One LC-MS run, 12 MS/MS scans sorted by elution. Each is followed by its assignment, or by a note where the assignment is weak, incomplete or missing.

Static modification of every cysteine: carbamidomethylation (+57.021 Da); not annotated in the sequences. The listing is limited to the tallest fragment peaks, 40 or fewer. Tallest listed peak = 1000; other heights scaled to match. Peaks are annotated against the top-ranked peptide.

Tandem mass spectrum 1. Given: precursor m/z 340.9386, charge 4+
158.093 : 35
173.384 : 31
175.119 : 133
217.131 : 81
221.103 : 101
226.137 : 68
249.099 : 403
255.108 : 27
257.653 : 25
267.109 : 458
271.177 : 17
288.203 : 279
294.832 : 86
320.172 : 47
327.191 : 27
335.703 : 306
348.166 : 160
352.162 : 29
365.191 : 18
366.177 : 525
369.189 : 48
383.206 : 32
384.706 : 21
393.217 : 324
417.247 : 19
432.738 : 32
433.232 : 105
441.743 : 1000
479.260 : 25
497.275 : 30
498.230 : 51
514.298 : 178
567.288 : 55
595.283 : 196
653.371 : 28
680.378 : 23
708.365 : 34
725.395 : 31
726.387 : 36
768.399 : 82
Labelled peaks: [(175.119, "y(1)"), (288.203, "y(2)"), (417.247, "y(3)"), (514.298, "y(4)"), (257.653, "y(4)^2"), (335.703, "y(5)^2"), (393.217, "y(6)^2"), (441.743, "y(7)^2"), (294.832, "y(7)^3"), (267.109, "b(2)"), (366.177, "b(3)"), (479.260, "b(4)"), (158.093, "y(1)-NH3"), (271.177, "y(2)-NH3"), (497.275, "y(4)-NH3"), (653.371, "y(5)-NH3"), (327.191, "y(5)-NH3^2"), (768.399, "y(6)-NH3"), (384.706, "y(6)-NH3^2"), (432.738, "y(7)-H2O^2"), (433.232, "y(7)-NH3^2"), (249.099, "b(2)-H2O"), (348.166, "b(3)-H2O"), (365.191, "internal-RPE-H2O"), (369.189, "internal-PDR"), (383.206, "internal-RPE"), (498.230, "internal-DRPE"), (595.283, "internal-PDRPE"), (708.365, "internal-PDRPEI")]
Best hit: EHVLPDRPEIR
Estimated probability: 99%
Theoretical neutral mass: 1359.7259 Da; Matched intensity: 90%; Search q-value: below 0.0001; Order taken from the database: E1-H2

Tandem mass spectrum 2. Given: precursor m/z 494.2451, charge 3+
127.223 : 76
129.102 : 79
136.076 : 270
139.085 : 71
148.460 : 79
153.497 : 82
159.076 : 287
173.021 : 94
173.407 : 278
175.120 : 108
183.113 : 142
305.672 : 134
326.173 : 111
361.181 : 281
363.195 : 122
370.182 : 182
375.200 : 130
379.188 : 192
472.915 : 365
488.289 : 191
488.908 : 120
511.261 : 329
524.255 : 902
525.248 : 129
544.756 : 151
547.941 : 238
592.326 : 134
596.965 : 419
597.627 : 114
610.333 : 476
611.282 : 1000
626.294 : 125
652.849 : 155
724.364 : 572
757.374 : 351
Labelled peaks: [(175.120, "y(1)"), (361.181, "y(3)"), (524.255, "y(4)"), (611.282, "y(5)"), (724.364, "y(6)"), (511.261, "b(4)"), (610.333, "b(5)"), (305.672, "b(5)^2"), (757.374, "b(6)"), (379.188, "b(6)^2"), (592.326, "b(5)-H2O"), (370.182, "b(6)-H2O^2"), (472.915, "prec-CH4SO^3"), (136.076, "imm(Y)")]
Best hit: ERPQVM[Oxidation]ISYGER
Estimated probability: 99%
Theoretical neutral mass: 1479.7140 Da; Matched intensity: 62%; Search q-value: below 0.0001; Order taken from the database: E1-Q4, G10-E11

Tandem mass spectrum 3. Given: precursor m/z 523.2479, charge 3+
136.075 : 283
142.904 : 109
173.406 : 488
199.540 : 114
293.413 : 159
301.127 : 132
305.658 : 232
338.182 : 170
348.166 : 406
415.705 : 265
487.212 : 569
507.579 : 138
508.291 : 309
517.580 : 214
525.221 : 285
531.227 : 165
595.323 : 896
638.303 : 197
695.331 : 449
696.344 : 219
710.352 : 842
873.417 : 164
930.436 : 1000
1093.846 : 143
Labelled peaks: [(338.182, "y(2)"), (508.291, "y(4)"), (595.323, "y(5)"), (710.352, "y(6)"), (873.417, "y(7)"), (930.436, "y(8)"), (301.127, "b(2)"), (525.221, "b(4)"), (638.303, "b(5)"), (695.331, "b(6)"), (348.166, "b(6)^2"), (487.212, "b(8)^2"), (517.580, "prec-NH3^3"), (136.075, "imm(Y)")]
Best hit: HYHSLGYDSGLYR
Estimated probability: 99%
Theoretical neutral mass: 1566.7215 Da; Matched intensity: 74%; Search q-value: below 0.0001; Order taken from the database: H1-Y2, H3-S4, G10-L11, Y12-R13

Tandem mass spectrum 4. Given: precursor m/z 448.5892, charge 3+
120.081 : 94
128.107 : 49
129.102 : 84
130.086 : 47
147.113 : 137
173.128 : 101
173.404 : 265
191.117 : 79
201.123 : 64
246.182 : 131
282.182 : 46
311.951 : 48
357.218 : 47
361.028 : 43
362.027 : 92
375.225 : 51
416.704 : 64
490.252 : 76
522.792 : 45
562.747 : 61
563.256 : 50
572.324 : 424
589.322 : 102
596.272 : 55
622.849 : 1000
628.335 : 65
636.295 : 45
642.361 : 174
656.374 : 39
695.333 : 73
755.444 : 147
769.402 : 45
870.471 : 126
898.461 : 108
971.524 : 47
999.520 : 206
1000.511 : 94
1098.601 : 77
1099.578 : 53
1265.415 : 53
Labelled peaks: [(147.113, "y(1)"), (246.182, "y(2)"), (375.225, "y(3)"), (490.252, "y(4)"), (589.322, "y(5)"), (522.792, "y(9)^2"), (572.324, "y(10)^2"), (622.849, "y(11)^2"), (201.123, "b(2)"), (642.361, "b(6)"), (755.444, "b(7)"), (129.102, "y(1)-H2O"), (130.086, "y(1)-NH3"), (357.218, "y(3)-H2O"), (282.182, "b(3)-H2O"), (173.128, "a(2)")]
Best hit: VTVRGEIVDEVK
Estimated probability: 99%
Theoretical neutral mass: 1342.7456 Da; Matched intensity: 58%; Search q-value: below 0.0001; Order taken from the database: R4-E6

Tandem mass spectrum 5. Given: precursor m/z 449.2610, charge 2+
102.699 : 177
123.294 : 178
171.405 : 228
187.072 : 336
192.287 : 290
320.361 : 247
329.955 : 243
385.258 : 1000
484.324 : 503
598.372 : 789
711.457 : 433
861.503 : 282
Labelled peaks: [(385.258, "y(3)"), (484.324, "y(4)"), (598.372, "y(5)"), (711.457, "y(6)"), (187.072, "b(2)")]
Best hit: ADLNVPLR
Estimated probability: 99%
Theoretical neutral mass: 896.5080 Da; Matched intensity: 65%; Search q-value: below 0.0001; Order taken from the database: A1-D2, P6-R8

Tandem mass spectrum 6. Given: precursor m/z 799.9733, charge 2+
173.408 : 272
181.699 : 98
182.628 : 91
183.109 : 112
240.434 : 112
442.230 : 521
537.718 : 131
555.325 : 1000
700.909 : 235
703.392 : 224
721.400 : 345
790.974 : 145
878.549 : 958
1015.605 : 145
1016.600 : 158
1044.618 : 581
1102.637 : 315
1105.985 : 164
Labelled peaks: [(555.325, "y(5)"), (878.549, "y(8)"), (1015.605, "y(9)"), (1102.637, "y(10)"), (700.909, "y(13)^2"), (721.400, "b(7)"), (1044.618, "b(10)"), (703.392, "b(7)-H2O"), (790.974, "prec-H2O^2"), (1016.600, "y(9) M+1")]
Best hit: VVGQLSHPLLPPSVR
Estimated probability: 90%
Theoretical neutral mass: 1597.9304 Da; Matched intensity: 73%; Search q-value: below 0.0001; Order taken from the database: G3-L5, P8-L10, P11-R15

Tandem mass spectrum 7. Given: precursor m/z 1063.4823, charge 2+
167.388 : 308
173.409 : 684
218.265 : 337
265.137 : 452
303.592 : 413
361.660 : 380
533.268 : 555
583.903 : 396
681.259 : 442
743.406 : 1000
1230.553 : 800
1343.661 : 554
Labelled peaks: [(533.268, "y(5)"), (743.406, "y(7)"), (1230.553, "y(11)"), (1343.661, "y(12)")]
Best hit: TEYLEM[Oxidation]INEEDPLTAEGR
Estimated probability: 60%

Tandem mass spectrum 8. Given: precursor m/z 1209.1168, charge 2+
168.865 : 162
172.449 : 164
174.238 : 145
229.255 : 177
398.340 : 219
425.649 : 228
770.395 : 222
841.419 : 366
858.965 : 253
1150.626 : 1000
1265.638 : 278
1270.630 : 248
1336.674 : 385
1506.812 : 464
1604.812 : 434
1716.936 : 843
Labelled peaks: [(841.419, "y(7)"), (1150.626, "y(10)"), (1265.638, "y(11)"), (1336.674, "y(12)"), (1506.812, "y(14)"), (1716.936, "y(16)"), (858.965, "y(16)^2")]
Best hit: DLAGGASEPIGLADPLVAHESELR
Estimated probability: 90%
Theoretical neutral mass: 2416.2234 Da; Matched intensity: 64%; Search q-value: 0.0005; Order taken from the database: D1-E8, P9-I10, G11-L12, P15-V17, A18-R24

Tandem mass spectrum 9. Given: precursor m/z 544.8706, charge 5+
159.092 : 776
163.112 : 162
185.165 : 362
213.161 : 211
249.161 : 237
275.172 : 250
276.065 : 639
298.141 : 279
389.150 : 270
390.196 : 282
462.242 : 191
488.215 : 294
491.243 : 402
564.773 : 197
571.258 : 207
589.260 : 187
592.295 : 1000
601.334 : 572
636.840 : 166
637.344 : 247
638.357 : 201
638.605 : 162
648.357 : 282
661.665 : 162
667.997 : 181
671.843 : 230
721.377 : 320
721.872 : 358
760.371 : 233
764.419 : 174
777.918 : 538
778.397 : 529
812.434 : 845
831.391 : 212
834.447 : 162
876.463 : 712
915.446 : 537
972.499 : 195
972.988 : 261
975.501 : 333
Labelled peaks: [(275.172, "y(3)"), (390.196, "y(4)"), (491.243, "y(5)"), (592.295, "y(6)"), (276.065, "b(2)"), (389.150, "b(3)"), (488.215, "b(4)"), (589.260, "b(5)"), (831.391, "b(15)^2"), (915.446, "b(17)^2"), (760.371, "y(7)-H2O"), (571.258, "b(5)-H2O"), (159.092, "imm(W)")]
Best hit: DCIVTISGISHHHGFPALWTTDAGK
Estimated probability: 90%
Theoretical neutral mass: 2719.3177 Da; Matched intensity: 39%; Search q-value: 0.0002; Order taken from the database: D1-C2, I6-F15, P16-A17, L18-W19, A23-K25

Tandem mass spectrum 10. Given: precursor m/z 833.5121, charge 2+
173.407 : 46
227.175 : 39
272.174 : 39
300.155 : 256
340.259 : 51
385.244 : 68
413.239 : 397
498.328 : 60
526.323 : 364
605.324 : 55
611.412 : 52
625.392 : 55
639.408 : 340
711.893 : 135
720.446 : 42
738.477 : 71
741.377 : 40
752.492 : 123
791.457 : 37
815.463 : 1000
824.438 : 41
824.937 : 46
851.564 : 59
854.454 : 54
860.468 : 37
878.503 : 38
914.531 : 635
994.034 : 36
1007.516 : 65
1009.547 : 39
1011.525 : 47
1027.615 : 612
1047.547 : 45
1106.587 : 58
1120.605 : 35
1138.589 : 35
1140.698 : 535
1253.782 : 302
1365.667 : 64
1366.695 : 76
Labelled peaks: [(605.324, "y(5)"), (815.463, "y(7)"), (914.531, "y(8)"), (1027.615, "y(9)"), (1140.698, "y(10)"), (1253.782, "y(11)"), (300.155, "b(3)"), (413.239, "b(4)"), (526.323, "b(5)"), (639.408, "b(6)"), (752.492, "b(7)"), (851.564, "b(8)"), (385.244, "a(4)"), (498.328, "a(5)"), (611.412, "a(6)"), (227.175, "internal-II"), (340.259, "internal-III")]
Best hit: ADIIILIVPLTQQTK
Estimated probability: 99%
Theoretical neutral mass: 1665.0077 Da; Matched intensity: 81%; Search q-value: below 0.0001; Order taken from the database: A1-I3, P9-L10, T11-K15

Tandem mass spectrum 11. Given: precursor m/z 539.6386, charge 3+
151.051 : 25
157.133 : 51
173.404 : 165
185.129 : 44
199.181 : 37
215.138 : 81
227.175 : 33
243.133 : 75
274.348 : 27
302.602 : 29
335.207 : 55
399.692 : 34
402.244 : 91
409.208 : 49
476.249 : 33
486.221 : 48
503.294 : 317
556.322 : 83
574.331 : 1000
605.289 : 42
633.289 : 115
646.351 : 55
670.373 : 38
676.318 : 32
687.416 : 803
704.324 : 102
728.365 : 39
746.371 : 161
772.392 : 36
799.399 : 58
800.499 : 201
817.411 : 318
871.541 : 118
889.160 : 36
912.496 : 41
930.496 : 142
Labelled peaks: [(402.244, "y(3)"), (503.294, "y(4)"), (574.331, "y(5)"), (687.416, "y(6)"), (800.499, "y(7)"), (871.541, "y(8)"), (243.133, "b(2)"), (633.289, "b(6)"), (746.371, "b(7)"), (817.411, "b(8)"), (930.496, "b(9)"), (556.322, "y(5)-H2O"), (335.207, "y(6)-H2O^2"), (728.365, "b(7)-H2O"), (799.399, "b(8)-H2O"), (215.138, "a(2)"), (605.289, "a(6)"), (157.133, "internal-LA-CO"), (185.129, "internal-LA"), (199.181, "internal-IL-CO"), (227.175, "internal-IL")]
Best hit: IEAFDGLAILATNLR
Estimated probability: 99%
Theoretical neutral mass: 1615.8934 Da; Matched intensity: 84%; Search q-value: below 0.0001; Order taken from the database: I1-E2, A3-G6, N13-R15

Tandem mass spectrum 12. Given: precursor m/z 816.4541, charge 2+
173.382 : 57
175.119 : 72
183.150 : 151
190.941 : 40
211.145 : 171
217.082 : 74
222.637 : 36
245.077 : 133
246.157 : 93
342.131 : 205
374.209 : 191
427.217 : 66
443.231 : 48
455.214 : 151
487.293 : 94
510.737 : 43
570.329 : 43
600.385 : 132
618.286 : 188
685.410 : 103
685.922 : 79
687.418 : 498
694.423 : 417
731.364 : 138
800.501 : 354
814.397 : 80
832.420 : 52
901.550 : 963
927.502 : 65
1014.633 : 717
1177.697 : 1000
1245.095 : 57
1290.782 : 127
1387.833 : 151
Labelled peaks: [(175.119, "y(1)"), (246.157, "y(2)"), (600.385, "y(5)"), (687.418, "y(6)"), (800.501, "y(7)"), (901.550, "y(8)"), (1014.633, "y(9)"), (1177.697, "y(10)"), (1290.782, "y(11)"), (1387.833, "y(12)"), (694.423, "y(12)^2"), (245.077, "b(2)"), (342.131, "b(3)"), (455.214, "b(4)"), (731.364, "b(6)"), (685.410, "y(12)-H2O^2"), (814.397, "b(7)-H2O"), (217.082, "a(2)"), (427.217, "a(4)"), (183.150, "internal-PI-CO"), (211.145, "internal-PI"), (374.209, "internal-PIY"), (487.293, "internal-PIYL")]
Best hit: DEPIYLTISQLIAR
Estimated probability: 99%
Theoretical neutral mass: 1630.8930 Da; Matched intensity: 90%; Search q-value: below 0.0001; Order taken from the database: D1-E2, Q10-I12

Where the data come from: The sample was prepared from Ferrimicrobium acidiphilum DSM 19497. Conditions of this sample: strain: DSM 19497; material: cells. Digestion enzyme: trypsin. Fragmentation: HCD; instrument: Orbitrap Fusion.